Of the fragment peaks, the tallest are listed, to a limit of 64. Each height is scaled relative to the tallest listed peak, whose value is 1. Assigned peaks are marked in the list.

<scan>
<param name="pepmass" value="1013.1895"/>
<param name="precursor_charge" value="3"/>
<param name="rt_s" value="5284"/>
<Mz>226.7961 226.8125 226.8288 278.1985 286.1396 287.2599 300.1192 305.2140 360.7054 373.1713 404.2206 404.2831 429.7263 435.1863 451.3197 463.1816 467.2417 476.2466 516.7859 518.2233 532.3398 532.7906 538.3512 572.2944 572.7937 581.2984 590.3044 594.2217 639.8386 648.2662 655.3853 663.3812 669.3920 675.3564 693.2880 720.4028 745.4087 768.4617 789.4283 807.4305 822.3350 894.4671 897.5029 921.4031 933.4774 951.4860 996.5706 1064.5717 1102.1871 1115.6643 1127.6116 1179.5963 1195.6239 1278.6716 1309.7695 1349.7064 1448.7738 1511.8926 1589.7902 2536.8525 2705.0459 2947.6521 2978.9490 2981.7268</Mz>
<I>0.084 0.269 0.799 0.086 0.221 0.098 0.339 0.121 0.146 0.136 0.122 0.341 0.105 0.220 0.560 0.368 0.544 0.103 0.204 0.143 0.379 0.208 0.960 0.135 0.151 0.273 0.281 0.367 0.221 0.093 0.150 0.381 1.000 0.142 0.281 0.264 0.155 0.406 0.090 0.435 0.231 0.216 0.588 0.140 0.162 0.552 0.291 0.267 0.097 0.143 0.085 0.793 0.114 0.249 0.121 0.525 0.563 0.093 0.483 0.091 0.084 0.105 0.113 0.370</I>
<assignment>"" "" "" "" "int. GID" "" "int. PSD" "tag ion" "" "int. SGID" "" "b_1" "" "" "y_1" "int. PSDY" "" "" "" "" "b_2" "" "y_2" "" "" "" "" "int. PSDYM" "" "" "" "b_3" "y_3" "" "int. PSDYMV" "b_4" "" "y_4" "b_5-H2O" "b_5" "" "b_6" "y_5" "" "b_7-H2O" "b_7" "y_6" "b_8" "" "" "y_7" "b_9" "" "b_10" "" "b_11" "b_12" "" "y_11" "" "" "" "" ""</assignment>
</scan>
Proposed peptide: (tmtpro)-VQMGSSGIDVAVPSDYMVEVMSK(tmtpro) (0.99)
PTMs: a TMTpro tag on the N-terminus and a TMTpro tag on K23; Calculated monoisotopic mass: 3036.5467 Da; Matched intensity: 64%; Cleavages seen: 19 of 22; Source protein: PotD protein (potD, Q6MN45); Organism: Bdellovibrio bacteriovorus; Neutral mass: 3036.547 Da

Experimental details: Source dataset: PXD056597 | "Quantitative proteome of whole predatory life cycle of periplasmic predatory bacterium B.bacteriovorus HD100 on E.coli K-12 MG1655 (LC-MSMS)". organism=Bdellovibrio bacteriovorus HD100. Sample details: strain: HD100 and K-12 MG1655; material: cell pellet; genotype: wild type; medium: Ca/HEPES buffer. The proteins were cleaved with trypsin. What were the spectra measured on? Orbitrap Fusion Lumos.